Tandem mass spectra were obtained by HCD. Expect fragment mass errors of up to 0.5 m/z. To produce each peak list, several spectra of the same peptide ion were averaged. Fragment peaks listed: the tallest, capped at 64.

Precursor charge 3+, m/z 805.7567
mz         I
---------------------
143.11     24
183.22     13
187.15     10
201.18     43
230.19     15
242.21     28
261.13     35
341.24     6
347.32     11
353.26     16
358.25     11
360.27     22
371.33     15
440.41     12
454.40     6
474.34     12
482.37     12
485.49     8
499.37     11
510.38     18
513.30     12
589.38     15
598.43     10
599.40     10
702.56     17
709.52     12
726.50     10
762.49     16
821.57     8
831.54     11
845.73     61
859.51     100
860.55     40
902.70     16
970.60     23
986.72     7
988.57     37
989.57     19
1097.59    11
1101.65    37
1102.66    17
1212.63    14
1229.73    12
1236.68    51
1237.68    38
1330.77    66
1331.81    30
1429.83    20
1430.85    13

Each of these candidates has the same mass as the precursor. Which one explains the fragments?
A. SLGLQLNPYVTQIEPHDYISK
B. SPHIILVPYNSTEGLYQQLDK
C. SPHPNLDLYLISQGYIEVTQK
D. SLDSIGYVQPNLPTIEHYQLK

Best fit: A

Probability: 99%
Ions assigned:
183.22  b2-H2O
201.18  b2
230.19  a3
347.32  y3
353.26  b4-H2O
371.33  b4
482.37  b5-NH3
499.37  b5
510.38  y4
709.52  b7-NH3
726.50  b7
762.49  y6
845.73  y14++
859.51  y7
860.55  y7 M+1
902.70  y15++
970.60  y8-H2O
986.72  b9
988.57  y8
989.57  y8 M+1
1101.65  y9
1102.66  y9 M+1
1212.63  y10-NH3
1229.73  y10
1330.77  y11
1331.81  y11 M+1
1429.83  y12
1430.85  y12 M+1